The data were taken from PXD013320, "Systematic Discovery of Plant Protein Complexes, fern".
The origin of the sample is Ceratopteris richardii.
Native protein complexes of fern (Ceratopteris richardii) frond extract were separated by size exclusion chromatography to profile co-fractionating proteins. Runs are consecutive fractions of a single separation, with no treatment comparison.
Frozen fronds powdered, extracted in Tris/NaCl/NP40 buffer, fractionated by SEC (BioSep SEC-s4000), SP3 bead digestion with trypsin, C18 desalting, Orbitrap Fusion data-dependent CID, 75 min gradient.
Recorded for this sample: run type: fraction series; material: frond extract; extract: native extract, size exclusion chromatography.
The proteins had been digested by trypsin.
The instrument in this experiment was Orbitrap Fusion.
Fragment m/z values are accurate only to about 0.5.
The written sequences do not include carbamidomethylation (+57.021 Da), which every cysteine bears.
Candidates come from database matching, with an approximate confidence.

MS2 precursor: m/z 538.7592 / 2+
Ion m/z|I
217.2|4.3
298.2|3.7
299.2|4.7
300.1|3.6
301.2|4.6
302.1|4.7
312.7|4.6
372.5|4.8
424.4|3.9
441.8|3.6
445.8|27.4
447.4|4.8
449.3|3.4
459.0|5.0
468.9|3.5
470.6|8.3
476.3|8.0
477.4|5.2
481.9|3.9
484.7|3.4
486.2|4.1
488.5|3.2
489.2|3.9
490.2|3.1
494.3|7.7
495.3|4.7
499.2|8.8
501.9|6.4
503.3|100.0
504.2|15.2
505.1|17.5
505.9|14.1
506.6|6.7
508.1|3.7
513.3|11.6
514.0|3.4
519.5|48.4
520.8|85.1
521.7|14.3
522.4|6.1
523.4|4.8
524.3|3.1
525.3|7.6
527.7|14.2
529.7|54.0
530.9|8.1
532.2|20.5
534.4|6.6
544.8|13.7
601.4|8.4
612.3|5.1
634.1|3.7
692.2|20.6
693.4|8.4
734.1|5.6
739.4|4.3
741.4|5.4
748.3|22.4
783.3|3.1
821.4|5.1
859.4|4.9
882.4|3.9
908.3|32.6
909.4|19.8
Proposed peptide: APSETDELSK
Match confidence: very strong
Modifications: none | Chemical formula: C44H73N11O20 | Calculated monoisotopic mass: 1075.5033 Da | Precursor error: +0.5 ppm | Backbone bonds with an ion: 6 of 9 | From protein: Uncharacterized protein (KP509_34G055000, A0A8T2QK62) | Neutral mass: 1075.504 Da | Order not shown by the fragments: E7-K10
Explained peaks: 217.2 = y2-NH3, 445.8 = y8-H2O^2+, 476.3 = y4, 486.2 = b5, 503.3 = y9^2+, 529.7 = p-H2O^2+, 601.4 = b6, 692.2 = y6, 693.4 = y6 iso1, 821.4 = y7, 908.3 = y8, 909.4 = y8 iso1